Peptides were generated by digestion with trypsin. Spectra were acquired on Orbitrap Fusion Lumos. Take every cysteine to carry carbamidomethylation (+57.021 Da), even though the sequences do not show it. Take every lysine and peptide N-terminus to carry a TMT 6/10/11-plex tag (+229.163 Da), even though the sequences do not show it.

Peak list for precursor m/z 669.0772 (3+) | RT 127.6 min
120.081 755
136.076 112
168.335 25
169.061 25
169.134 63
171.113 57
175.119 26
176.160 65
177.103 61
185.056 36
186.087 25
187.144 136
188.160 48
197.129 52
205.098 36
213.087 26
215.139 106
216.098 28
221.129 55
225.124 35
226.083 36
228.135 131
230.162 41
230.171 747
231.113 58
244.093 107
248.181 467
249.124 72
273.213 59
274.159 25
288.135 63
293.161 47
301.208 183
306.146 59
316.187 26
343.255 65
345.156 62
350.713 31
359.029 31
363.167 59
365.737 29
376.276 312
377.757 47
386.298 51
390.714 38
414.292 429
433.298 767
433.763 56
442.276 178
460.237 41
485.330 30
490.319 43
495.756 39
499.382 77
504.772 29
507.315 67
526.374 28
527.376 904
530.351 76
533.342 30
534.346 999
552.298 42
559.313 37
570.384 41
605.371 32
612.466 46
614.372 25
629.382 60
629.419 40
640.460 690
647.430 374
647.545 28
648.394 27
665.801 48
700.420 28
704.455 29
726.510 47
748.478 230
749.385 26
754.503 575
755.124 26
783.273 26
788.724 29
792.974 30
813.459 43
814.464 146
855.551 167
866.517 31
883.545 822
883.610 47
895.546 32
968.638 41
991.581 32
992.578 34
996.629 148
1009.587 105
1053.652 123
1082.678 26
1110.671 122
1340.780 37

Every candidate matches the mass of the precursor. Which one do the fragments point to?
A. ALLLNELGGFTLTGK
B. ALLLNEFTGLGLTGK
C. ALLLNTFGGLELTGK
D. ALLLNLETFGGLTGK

A, i.e. ALLLNELGGFTLTGK.

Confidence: 99%
Peak identities: immonium F (120.08), int(LG) (171.11), int(GF-CO) (177.10), int(TL-CO) (187.14), int(TL-H2O) (197.13), int(GF) (205.10), int(TL) (215.14), int(NE-CO) (216.10), int(FT-CO) (221.13), int(NE-H2O) (226.08), int(LN) (228.14), cleaved tag (230.17), int(FT-H2O) (231.11), int(NE) (244.09), int(FT) (249.12), a1+ (273.21), int(GFT-H2O) (288.14), b1+ (301.21), int(GFT) (306.15), int(TLT) (316.19), int(GGFT) (363.17), y5-H2O++ (365.74), y1+ (376.28), a2+ (386.30), b2+ (414.29), y2+ (433.30), a3+ (499.38), b3+ (527.38), y3+ (534.35), a4+ (612.47), y4-H2O+ (629.42), b4+ (640.46), y4+ (647.43), a5+ (726.51), y5+ (748.48), b5+ (754.50), a6+ (855.55), b6-NH3+ (866.52), b6+ (883.55), y6+ (895.55), a7+ (968.64), y8-H2O+ (991.58), y8-H2O+ M+1 (992.58), b7+ (996.63), y8+ (1009.59), b8+ (1053.65), a9+ (1082.68), b9+ (1110.67), b11-H2O+ (1340.78)